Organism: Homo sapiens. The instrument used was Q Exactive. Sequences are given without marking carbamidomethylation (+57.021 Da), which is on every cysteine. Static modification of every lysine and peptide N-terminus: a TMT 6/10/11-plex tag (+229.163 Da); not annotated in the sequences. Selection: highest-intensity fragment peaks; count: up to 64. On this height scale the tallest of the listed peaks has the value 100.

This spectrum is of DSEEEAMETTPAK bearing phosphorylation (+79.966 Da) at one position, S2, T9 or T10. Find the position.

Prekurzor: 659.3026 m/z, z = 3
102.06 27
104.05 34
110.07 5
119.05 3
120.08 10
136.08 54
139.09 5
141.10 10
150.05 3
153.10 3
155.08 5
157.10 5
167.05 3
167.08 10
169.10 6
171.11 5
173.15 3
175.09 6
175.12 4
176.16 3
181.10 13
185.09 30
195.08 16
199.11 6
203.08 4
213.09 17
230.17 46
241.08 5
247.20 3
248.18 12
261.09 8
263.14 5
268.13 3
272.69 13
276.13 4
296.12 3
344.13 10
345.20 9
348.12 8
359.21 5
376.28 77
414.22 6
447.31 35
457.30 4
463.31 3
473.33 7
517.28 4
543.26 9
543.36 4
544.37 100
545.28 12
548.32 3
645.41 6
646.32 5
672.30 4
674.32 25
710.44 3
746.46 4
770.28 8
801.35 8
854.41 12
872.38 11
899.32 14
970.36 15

S2 bears the modification, and the peptide is DS[+79.9663]EEEAMETTPAK. With the modification on S2 there is a fit to b4 at 770.28, b5 at 899.32 and b6 at 970.36; with it on T9 there is not. b4 at 770.28, b5 at 899.32 and b6 at 970.36: consistent with S2, not with T10.

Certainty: confident, 99%
Annotated peaks: 102.06 [imm E], 104.05 [imm M], 141.10 [int PA-CO], 169.10 [int PA], 171.11 [int TP-CO], 175.09 [int AM-CO], 181.10 [int TP-H2O], 199.11 [int TP], 203.08 [int AM], 230.17 [whole tag], 261.09 [int ME], 272.69 [y3++], 345.20 [b1], 376.28 [y1], 414.22 [b2-H3PO4], 447.31 [y2], 543.26 [b3-H3PO4], 544.37 [y3], 645.41 [y4], 672.30 [b4-H3PO4], 746.46 [y5], 770.28 [b4], 801.35 [b5-H3PO4], 872.38 [b6-H3PO4], 899.32 [b5], 970.36 [b6]